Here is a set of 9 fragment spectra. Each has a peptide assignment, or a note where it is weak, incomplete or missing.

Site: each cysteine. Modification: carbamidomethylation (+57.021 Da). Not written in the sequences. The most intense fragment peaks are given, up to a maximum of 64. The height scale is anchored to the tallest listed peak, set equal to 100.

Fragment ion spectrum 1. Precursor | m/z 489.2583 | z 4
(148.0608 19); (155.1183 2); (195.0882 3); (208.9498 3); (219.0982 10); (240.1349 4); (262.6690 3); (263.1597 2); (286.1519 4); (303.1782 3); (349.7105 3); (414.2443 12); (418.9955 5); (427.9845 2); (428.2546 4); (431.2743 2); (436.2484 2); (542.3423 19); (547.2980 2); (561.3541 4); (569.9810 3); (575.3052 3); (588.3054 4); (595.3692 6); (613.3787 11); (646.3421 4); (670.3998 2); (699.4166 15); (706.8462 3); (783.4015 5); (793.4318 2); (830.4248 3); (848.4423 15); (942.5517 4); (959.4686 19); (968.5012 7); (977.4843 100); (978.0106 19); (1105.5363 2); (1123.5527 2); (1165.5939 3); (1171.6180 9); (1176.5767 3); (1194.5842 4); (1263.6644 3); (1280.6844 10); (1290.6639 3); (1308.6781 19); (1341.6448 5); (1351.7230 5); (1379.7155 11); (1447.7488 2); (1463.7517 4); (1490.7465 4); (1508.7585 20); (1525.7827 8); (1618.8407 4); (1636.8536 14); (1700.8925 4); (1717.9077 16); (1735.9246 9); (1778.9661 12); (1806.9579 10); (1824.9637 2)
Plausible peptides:
1. REKKAGSGKNDHAEKVAE: 99%
Error: +0.7 ppm
Matched intensity: 50%
Peak assignments:
148.0608 y1
219.0982 y2
262.6690 b4-H2O 2+
263.1597 b4-NH3 2+
286.1519 b2
414.2443 b3
428.2546 y4-H2O
542.3423 b4
575.3052 y5
595.3692 b5-H2O
613.3787 b5
646.3421 y6
670.3998 b6
706.8462 y14 2+
783.4015 y7
942.5517 b9
1171.6180 b11
1280.6844 a12
1290.6639 b12-H2O
1308.6781 b12
1341.6448 y13
1351.7230 a13
1379.7155 b13
1490.7465 b14-H2O
1508.7585 b14
1618.8407 b15-H2O
1636.8536 b15
1717.9077 b16-H2O
1735.9246 b16
1778.9661 a17
1806.9579 b17

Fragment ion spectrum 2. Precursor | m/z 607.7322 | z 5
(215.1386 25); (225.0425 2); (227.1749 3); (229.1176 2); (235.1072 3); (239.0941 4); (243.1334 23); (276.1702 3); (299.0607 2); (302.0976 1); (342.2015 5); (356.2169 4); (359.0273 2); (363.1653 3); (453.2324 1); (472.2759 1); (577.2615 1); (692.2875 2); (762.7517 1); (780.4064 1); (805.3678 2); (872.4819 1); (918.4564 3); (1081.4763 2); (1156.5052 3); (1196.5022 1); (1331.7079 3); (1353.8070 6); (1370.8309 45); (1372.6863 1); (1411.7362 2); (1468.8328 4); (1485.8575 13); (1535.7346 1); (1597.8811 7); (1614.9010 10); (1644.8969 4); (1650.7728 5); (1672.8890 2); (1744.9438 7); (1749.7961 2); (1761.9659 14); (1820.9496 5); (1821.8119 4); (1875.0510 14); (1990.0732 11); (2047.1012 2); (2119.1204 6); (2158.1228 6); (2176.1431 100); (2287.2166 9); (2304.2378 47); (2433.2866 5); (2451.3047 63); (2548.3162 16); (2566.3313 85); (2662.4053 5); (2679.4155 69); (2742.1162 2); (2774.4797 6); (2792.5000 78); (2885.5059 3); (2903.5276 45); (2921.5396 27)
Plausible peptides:
1. IELLDFKGEDLFEDGGIIRRTKRKGE: 99%
Error: -0.0 ppm
Matched intensity: 92%
Peak assignments:
215.1386 a2
227.1749 int(LL)
229.1176 int(LD)
243.1334 b2
276.1702 int(FK)
302.0976 int(GED)
342.2015 int(LLD)
356.2169 b3
872.4819 y15-H2O 2+
1331.7079 y23-NH3 2+
1353.8070 y12-NH3
1370.8309 y12
1468.8328 y13-NH3
1485.8575 y13
1597.8811 y14-NH3
1614.9010 y14
1744.9438 y15-NH3
1761.9659 y15
1875.0510 y16
1990.0732 y17
2119.1204 y18
2158.1228 y19-H2O
2176.1431 y19
2287.2166 y20-NH3
2304.2378 y20
2433.2866 y21-H2O
2451.3047 y21
2548.3162 y22-H2O
2566.3313 y22
2662.4053 y23-NH3
2679.4155 y23
2774.4797 y24-H2O
2792.5000 y24
2903.5276 y25-H2O
2921.5396 y25

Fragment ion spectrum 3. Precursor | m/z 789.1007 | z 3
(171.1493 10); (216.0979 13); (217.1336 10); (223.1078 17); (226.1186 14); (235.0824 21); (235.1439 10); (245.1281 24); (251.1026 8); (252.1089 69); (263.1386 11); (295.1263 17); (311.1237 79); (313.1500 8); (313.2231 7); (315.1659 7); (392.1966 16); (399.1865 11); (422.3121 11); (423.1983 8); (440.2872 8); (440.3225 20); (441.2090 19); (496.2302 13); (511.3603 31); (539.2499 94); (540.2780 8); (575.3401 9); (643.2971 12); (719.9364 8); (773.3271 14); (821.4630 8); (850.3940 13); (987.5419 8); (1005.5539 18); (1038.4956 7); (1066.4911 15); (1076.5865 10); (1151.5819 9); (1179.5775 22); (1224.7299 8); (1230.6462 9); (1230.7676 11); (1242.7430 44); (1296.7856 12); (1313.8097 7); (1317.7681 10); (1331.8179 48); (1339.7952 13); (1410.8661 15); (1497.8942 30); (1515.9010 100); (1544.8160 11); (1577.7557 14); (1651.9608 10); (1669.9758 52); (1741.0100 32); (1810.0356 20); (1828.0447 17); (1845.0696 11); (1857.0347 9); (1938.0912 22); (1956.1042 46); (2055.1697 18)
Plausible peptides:
1. VVKLAPNPRLAATPSPGASQVYE: 90%
Error: +0.1 ppm
Matched intensity: 54%
Peak assignments:
171.1493 a2
216.0979 int(SQ)
226.1186 int(PGA)
235.1439 int(VY-CO)
263.1386 int(VY)
311.1237 y2
313.1500 int(SPGA)
313.2231 int(KLA)
315.1659 int(SQV)
422.3121 b4-H2O
440.3225 b4
441.2090 int(PGASQ)
511.3603 b5
540.2780 int(PGASQV)
850.3940 y8
1230.7676 b12
1313.8097 b13-H2O
1331.8179 b13
1410.8661 b14-H2O
1497.8942 b15-H2O
1515.9010 b15
1651.9608 b17-H2O
1669.9758 b17
1741.0100 b18
1810.0356 b19-H2O
1828.0447 b19
1938.0912 b20-H2O
1956.1042 b20
2055.1697 b21

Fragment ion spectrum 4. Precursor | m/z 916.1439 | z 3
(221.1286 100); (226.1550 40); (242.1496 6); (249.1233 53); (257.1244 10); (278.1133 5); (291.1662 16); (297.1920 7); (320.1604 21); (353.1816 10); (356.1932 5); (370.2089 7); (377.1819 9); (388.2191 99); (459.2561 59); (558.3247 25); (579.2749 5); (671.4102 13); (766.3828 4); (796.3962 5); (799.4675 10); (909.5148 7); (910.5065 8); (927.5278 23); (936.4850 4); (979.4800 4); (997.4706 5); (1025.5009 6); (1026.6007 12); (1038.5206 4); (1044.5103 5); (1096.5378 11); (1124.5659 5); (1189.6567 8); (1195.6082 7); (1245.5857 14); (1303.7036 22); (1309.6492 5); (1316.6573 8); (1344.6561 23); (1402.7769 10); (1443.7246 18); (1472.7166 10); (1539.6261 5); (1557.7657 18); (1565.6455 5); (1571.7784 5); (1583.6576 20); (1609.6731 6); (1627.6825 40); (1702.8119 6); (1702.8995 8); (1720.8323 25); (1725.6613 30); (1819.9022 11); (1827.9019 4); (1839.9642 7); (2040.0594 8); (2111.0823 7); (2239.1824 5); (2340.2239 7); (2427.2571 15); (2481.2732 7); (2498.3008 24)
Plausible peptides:
1. TFASTASQLHSNVVNYVQQIVAPKGS: 99%
Error: +0.5 ppm
Matched intensity: 79%
Peak assignments:
221.1286 a2
226.1550 int(PK)
242.1496 int(QL)
249.1233 b2
257.1244 int(QQ)
278.1133 int(NY)
291.1662 y3
297.1920 int(APK)
320.1604 b3
356.1932 int(VQQ)
370.2089 y4-H2O
377.1819 int(VNY)
388.2191 y4
459.2561 y5
558.3247 y6
579.2749 b6
671.4102 y7
799.4675 y8
909.5148 y9-H2O
910.5065 y9-NH3
927.5278 y9
1026.6007 y10
1038.5206 b19 2+
1044.5103 b10
1189.6567 y11
1245.5857 b12
1303.7036 y12
1316.6573 a13
1344.6561 b13
1402.7769 y13
1443.7246 b14
1557.7657 b15
1702.8119 b16-H2O
1702.8995 y16
1720.8323 b16
1819.9022 b17
1839.9642 y17
2239.1824 y21
2340.2239 y22
2427.2571 y23
2481.2732 y24-NH3
2498.3008 y24

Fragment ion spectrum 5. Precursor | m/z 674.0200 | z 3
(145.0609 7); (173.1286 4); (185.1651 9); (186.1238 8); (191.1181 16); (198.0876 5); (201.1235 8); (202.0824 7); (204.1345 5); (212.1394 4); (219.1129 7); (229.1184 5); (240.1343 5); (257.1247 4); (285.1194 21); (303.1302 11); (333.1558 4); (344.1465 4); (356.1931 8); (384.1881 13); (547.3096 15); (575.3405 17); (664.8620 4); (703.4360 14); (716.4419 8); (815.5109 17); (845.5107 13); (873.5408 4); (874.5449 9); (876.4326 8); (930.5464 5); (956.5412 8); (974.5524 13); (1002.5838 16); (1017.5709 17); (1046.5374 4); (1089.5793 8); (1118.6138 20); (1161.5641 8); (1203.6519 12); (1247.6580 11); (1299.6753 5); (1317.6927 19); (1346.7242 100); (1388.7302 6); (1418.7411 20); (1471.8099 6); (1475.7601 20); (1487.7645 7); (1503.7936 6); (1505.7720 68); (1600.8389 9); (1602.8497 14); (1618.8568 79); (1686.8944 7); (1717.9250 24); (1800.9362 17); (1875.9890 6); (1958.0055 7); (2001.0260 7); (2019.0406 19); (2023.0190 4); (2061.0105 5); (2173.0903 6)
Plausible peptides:
1. SGGTVLSTNWSDVGKRKVE: 99%
Error: -0.2 ppm
Matched intensity: 45%
Peak assignments:
145.0609 b2
173.1286 int(TV-CO)
186.1238 int(GK)
201.1235 int(TV)
202.0824 b3
229.1184 y2-H2O
285.1194 b4-H2O
303.1302 b4
384.1881 b5-H2O
716.4419 y6
815.5109 y7
930.5464 y8
1017.5709 y9
1203.6519 y10
1299.6753 y11-H2O
1317.6927 y11
1418.7411 y12
1487.7645 y13-H2O
1505.7720 y13
1600.8389 y14-H2O
1618.8568 y14
1717.9250 y15
1875.9890 y17

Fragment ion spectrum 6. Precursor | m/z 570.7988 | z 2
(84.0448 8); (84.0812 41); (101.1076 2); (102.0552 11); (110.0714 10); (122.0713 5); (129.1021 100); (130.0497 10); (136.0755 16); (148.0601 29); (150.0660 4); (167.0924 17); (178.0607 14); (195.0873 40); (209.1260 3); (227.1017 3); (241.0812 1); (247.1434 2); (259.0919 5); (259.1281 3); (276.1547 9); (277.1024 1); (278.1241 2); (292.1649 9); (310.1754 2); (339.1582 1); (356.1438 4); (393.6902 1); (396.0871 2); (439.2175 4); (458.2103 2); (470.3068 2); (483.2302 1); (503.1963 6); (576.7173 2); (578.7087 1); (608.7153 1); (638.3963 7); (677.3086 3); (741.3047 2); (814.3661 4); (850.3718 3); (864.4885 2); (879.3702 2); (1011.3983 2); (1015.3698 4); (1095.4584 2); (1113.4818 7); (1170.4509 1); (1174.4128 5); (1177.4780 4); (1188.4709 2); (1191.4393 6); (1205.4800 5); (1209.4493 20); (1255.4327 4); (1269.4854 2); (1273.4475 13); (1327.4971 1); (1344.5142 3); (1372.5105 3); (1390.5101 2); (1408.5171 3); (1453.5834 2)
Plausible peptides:
1. KKAAAPAPEEE: 90%
Error: +0.7 ppm
Matched intensity: 25%
Peak assignments:
84.0448 immonium E-H2O
84.0812 immonium K-NH3
101.1076 a1
102.0552 immonium E
130.0497 y1-H2O
148.0601 y1
259.0919 y2-H2O
277.1024 y2
470.3068 b5
503.1963 y4
638.3963 b7
864.4885 b9

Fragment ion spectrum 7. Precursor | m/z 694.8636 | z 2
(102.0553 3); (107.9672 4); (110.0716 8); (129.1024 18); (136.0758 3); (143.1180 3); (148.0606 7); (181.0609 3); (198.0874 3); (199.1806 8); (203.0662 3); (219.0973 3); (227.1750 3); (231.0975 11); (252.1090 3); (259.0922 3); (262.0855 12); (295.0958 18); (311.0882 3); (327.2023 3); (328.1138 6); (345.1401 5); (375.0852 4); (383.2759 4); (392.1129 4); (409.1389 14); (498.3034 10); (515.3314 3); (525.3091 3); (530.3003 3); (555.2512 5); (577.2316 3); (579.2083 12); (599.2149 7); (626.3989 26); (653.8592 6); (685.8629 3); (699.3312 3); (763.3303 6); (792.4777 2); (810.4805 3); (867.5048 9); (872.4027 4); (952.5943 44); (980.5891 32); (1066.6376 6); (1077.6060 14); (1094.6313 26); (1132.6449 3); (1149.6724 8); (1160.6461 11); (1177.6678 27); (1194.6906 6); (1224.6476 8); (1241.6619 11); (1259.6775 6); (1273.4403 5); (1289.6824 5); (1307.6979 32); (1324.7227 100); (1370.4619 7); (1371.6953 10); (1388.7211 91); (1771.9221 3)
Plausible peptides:
1. ILRDKPSGINM[Oxidation]E: 99%
Error: -0.2 ppm
Matched intensity: 56%
Peak assignments:
102.0553 immonium E
148.0606 y1
199.1806 a2
227.1750 b2
231.0975 y2-CH4SO
295.0958 y2
345.1401 y3-CH4SO
383.2759 b3
392.1129 y3-NH3
409.1389 y3
498.3034 b4
626.3989 b5
685.8629 parent-H2O 2+
699.3312 y7-CH4SO
763.3303 y7
792.4777 b7-H2O
810.4805 b7
867.5048 b8
952.5943 a9
980.5891 b9
1066.6376 a10
1077.6060 b10-NH3
1094.6313 b10
1177.6678 b11-CH4SO
1224.6476 b11-NH3
1241.6619 b11
1388.7211 parent

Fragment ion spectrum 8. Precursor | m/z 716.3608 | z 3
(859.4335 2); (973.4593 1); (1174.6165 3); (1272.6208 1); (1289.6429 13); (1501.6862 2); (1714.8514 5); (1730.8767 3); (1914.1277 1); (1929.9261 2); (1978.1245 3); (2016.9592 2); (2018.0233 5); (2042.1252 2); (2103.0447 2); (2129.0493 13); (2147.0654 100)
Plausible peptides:
1. LSSEGIRDDRNEEKRITE: 60%
Peak assignments:
973.4593 b9
1174.6165 y9
1272.6208 y10-NH3
1289.6429 y10
1501.6862 b13
1730.8767 y14
1929.9261 y16-NH3
2016.9592 y17-NH3
2147.0654 parent

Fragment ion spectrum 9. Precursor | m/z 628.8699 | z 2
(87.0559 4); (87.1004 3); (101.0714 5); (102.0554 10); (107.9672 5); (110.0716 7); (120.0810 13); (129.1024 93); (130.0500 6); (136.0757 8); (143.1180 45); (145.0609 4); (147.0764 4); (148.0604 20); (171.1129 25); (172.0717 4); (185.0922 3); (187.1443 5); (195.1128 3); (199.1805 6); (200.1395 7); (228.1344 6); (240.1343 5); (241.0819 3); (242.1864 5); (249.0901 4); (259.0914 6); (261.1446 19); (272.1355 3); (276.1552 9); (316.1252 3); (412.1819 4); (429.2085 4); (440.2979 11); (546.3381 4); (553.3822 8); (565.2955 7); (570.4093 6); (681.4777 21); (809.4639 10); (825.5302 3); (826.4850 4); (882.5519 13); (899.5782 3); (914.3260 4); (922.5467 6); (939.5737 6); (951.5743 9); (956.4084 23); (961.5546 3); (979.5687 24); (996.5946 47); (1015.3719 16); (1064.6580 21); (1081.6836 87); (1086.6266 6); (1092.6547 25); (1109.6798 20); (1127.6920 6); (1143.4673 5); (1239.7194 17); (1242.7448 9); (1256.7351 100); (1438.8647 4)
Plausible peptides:
1. AVLRLKGSGNLE: 99%
Error: +0.3 ppm
Matched intensity: 57%
Peak assignments:
87.0559 immonium N
102.0554 immonium E
130.0500 y1-H2O
143.1180 a2
148.0604 y1
171.1129 b2
261.1446 y2
316.1252 int(GSGN)
440.2979 b4
546.3381 b11-H2O 2+
553.3822 b5
681.4777 b6
825.5302 b8
882.5519 b9
979.5687 b10-NH3
996.5946 b10
1081.6836 a11
1086.6266 y10
1092.6547 b11-NH3
1109.6798 b11
1256.7351 parent

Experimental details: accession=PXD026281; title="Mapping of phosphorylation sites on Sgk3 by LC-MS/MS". Taxon: Homo sapiens. The study maps phosphorylation sites on recombinant human Sgk3 kinase purified from two expression hosts, insect Sf9 cells and human HEK 293T cells, to check stimulation loop, turn motif and hydrophobic motif phosphorylation. Each purified protein was digested with GluC and analysed by LC-MS/MS. Sample details: strain: HEK 293T cells (expression host); material: purified recombinant Sgk3 protein; extract: GluC digest. The proteins were cleaved with Glu-C. Acquisition was done on Q Exactive. These are deconvoluted peaks, so an ion of higher charge, the precursor included, can appear at its 1+ m/z.